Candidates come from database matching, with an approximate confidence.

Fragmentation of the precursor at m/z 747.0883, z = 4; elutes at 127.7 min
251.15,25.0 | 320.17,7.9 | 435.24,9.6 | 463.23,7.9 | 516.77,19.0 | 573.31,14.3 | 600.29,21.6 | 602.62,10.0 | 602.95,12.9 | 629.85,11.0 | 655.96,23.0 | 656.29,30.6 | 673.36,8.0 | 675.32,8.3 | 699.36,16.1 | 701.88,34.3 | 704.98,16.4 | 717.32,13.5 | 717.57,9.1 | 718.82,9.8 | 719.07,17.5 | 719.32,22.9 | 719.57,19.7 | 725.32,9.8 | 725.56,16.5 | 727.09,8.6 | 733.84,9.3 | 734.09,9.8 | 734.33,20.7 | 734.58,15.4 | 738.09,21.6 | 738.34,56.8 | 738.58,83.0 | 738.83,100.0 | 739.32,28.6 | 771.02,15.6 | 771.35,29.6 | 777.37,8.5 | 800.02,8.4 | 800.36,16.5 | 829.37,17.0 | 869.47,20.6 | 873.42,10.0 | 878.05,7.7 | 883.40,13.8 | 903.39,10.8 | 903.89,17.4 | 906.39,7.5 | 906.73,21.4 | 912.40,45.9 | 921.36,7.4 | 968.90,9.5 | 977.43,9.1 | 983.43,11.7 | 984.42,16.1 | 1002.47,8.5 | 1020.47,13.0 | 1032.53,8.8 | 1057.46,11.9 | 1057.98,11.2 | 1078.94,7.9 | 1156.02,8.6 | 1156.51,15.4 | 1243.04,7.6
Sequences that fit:
1. LHSYSSPTFC(+57.02)DHC(+47.98)GSLLYGLVHQGMK	90%
Formula: C129H193N35O41S3 | Theoretical neutral mass: 2984.3255 Da | Precursor error: -0.5 ppm | Cleavages seen: 20 of 25 | Species: Mus musculus | Observed mass: 2984.324 Da
Peak assignments:
| m/z | ion |
|---|---|
| 463.23 | y4 |
| 600.29 | y5 +H |
| 699.36 | y6 +V |
| 869.47 | y8 +GL |
| 435.24 | y8²⁺ |
| 1032.53 | y9 +Y |
| 516.77 | y9²⁺ |
| 573.31 | y10²⁺ +L |
| 629.85 | y11²⁺ +L |
| 673.36 | y12²⁺ +S |
| 701.88 | y13²⁺ +G |
| 777.37 | y14²⁺ +C(+47.98) |
| 602.62 | y16³⁺ +DH |
| 983.43 | y17²⁺ +C(+57.02) |
| 655.96 | y17³⁺ |
| 704.98 | y18³⁺ +F |
| 1156.02 | y20²⁺ +PT |
| 771.02 | y20³⁺ |
| 800.02 | y21³⁺ +S |
| 1243.04 | y22²⁺ +S |
| 883.40 | y23³⁺ +Y |
| 912.40 | y24³⁺ +S |
| 251.15 | b2 +LH |
| 675.32 | b6 |
| 873.42 | b8 +PT |
| 1020.47 | b9 +F |
| 977.43 | b17²⁺ |
| 725.32 | b19³⁺ +YG |
| 903.39 | b24³⁺ |
| 320.17 | b3-H2O |
| 1002.47 | b9-H2O |
| 602.95 | y16³⁺ M+1 |
| 656.29 | y17³⁺ M+1 |
| 771.35 | y20³⁺ M+1 |
| 800.36 | y21³⁺ M+1 |

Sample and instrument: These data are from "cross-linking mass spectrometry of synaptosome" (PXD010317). Sample origin: Mus musculus. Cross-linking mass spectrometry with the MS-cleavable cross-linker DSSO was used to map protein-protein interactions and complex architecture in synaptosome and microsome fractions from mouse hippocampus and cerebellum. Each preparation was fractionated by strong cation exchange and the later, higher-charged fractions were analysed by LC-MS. The sample: run type: fraction series; strain: C57BL/6; material: hippocampus; extract: synaptosome fraction; treatment: DSSO cross-linking; fraction: SCX fraction 19. For digestion, trypsin was used. These are CID spectra acquired on LTQ Orbitrap Elite.